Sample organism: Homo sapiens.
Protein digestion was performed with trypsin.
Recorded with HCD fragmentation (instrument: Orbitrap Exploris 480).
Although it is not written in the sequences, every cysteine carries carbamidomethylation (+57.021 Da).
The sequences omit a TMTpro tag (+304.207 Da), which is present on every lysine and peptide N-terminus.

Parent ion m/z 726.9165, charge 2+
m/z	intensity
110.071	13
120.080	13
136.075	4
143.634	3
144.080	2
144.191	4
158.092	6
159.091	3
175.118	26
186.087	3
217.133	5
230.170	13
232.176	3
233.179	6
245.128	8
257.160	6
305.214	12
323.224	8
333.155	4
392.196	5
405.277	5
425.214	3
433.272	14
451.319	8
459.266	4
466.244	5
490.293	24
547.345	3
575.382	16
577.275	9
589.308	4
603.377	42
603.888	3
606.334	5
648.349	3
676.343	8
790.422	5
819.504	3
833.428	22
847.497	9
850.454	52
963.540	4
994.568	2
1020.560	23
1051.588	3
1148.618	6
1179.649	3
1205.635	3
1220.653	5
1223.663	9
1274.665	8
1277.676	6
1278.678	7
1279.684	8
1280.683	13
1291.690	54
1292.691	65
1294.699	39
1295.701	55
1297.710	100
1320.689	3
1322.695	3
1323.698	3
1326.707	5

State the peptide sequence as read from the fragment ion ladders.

The precursor m/z of 726.9165 at charge 2+ translates to a neutral mass of 1451.818 Da.

y series, C-terminal end first, starting from the mass of water plus a proton (19.018):
y1 175.118: +156.100 = R
y? 459.266: +284.148 = a gap consistent with Q + R
y? 606.334: +147.068 = F
y? 850.454: +244.120 = a gap consistent with F + P, or L/I + M
y? 963.540: +113.086 = L/I
y? 1020.560: +57.020 = G
Mass difference, last y ion to MH+: 432.27 = Q with the terminal +304.21

From the N-terminus, the b series, with one proton (1.007) as its origin:
b1 433.272: +432.265 = Q with the terminal +304.21
b2 490.293: +57.021 = G
b3 603.377: +113.084 = L/I
b5 847.497: +244.120 = a gap consistent with F + P, or L/I + M
b6 994.568: +147.071 = F
b7 1051.588: +57.020 = G
b8 1179.649: +128.061 = Q
Delta (MH+ - H2O - last b): 255.17 = a gap consistent with R + V

Given the precursor mass, the b ion at 1179.649 and the y ion at 175.118 break bonds that are 99.07 apart: V

From these steps alone: QGL<244.120>FGQVR. Leu and Ile weigh the same, so both are written L.

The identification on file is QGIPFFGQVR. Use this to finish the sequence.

244.120 = PF (calculated 244.121)
Total: 1451.821 Da calculated, 1451.818 Da from the precursor.

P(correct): 0.99
Explained peaks: imm F = 120.080, y1-NH3 = 158.092, y1 = 175.118, y2-NH3 = 257.160, cleaved tag = 305.214, int FGQ = 333.155, int PFF = 392.196, a1 = 405.277, b1 = 433.272, y4 = 459.266, b2 = 490.293, a3 = 575.382, int PFFGQ = 577.275, y5-NH3 = 589.308, b3 = 603.377, y5 = 606.334, int PFFGQV = 676.343, a5 = 819.504, y7-NH3 = 833.428, b5 = 847.497, y7 = 850.454, y8 = 963.540, b6 = 994.568, y9 = 1020.560, b7 = 1051.588, b8 = 1179.649